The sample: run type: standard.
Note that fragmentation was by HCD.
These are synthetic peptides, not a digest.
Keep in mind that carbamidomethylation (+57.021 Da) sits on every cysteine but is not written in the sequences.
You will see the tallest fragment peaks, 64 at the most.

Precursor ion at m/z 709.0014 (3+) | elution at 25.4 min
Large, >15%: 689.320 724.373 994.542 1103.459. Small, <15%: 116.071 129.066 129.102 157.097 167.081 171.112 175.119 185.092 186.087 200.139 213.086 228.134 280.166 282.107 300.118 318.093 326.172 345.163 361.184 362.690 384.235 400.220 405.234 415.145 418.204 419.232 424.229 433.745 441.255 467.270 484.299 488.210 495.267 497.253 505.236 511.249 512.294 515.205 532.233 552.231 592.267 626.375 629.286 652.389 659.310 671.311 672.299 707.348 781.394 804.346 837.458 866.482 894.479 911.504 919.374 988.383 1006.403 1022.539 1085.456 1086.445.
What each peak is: 175.12 [y1 +R], 361.18 [y3 +GE], 418.20 [y4 +G], 505.24 [y5 +S], 592.27 [y6 +S], 689.32 [y7 +P], 345.16 [y7++], 804.35 [y8 +D], 919.37 [y9 +D], 1006.40 [y10 +S], 1103.46 [y11 +P], 552.23 [y11++], 228.13 [b2 +NI], 384.24 [b3 +R], 441.26 [b4 +G], 512.29 [b5 +A], 724.37 [b7 +PD], 362.69 [b7++], 837.46 [b8 +L], 419.23 [b8++], 894.48 [b9 +G], 1022.54 [b10 +Q], 488.21 [y5-NH3], 671.31 [y7-H2O], 672.30 [y7-NH3], 1085.46 [y11-H2O], 424.23 [b4-NH3], 495.27 [b5-NH3], 707.35 [b7-NH3], 200.14 [a2], 484.30 [a5], 866.48 [a9], 994.54 [a10], 129.07 [int(GA)], 157.10 [int(PS-CO)], 167.08 [int(PS-H2O)], 171.11 [int(LG)], 185.09 [int(PS)], 186.09 [int(GQ)], 213.09 [int(PD)], 282.11 [int(PSD-H2O)], 300.12 [int(PSD)], 318.09 [int(SDD)], 326.17 [int(PDL)], 415.15 [int(PSDD)], 511.25 [int(PDLGQ)], 515.21 [int(PSSGGE)]
Leading candidate: NIRGAPDLGQPSDDPSSGGER
Assignment confidence: confident, 99%
Runners-up: none
Explained intensity: 92%
Bonds covered: 17 of 20